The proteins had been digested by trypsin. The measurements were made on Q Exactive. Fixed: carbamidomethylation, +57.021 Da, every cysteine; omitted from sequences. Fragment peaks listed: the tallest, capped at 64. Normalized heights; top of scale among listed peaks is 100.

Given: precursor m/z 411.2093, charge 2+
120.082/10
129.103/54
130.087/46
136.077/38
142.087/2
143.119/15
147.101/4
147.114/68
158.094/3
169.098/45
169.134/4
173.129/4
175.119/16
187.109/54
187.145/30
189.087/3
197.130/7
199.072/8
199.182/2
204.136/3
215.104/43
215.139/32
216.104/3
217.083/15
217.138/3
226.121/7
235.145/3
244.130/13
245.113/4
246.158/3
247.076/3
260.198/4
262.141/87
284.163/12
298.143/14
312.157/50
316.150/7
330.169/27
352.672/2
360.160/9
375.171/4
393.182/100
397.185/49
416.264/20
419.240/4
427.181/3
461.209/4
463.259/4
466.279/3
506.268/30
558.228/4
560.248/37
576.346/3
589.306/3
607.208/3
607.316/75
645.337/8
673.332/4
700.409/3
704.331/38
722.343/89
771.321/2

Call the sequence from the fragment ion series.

A neutral mass of 820.404 Da follows from the precursor at m/z 411.2093 with charge 2+.

y series, read from the C-terminus, beginning at water plus a proton (19.018):
y1 147.114: +128.096 = K
y2 262.141: +115.027 = D
y3 393.182: +131.041 = M
y4 506.268: +113.086 = L/I
y5 607.316: +101.048 = T
y6 722.343: +115.027 = D
Beyond the last y ion, up to the whole peptide (MH+): 99.07 = V

From the N-terminus, the b series, with one proton (1.007) as its origin:
b2 215.104: +214.097 = maybe D + V; order not shown
b3 316.150: +101.046 = T

The matched peptide reads VDTLMDK and has a calculated mass of 820.400 Da. Caveat: nothing in these steps tells L from I.

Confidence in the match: high
Fragment annotation: 147.114 = y1, 262.141 = y2, 393.182 = y3, 506.268 = y4, 607.316 = y5, 722.343 = y6, 215.104 = b2, 316.150 = b3, 129.103 = y1-H2O, 130.087 = y1-NH3, 244.130 = y2-H2O, 245.113 = y2-NH3, 375.171 = y3-H2O, 589.306 = y5-H2O, 704.331 = y6-H2O, 352.672 = y6-H2O²⁺, 298.143 = b3-H2O, 187.109 = a2, 187.145 = int(TL-CO), 189.087 = int(DT-CO), 197.130 = int(TL-H2O), 199.072 = int(DT-H2O), 215.139 = int(TL), 217.083 = int(DT), 247.076 = int(MD), 312.157 = int(DTL-H2O), 330.169 = int(DTL), 360.160 = int(LMD), 461.209 = int(DTLM)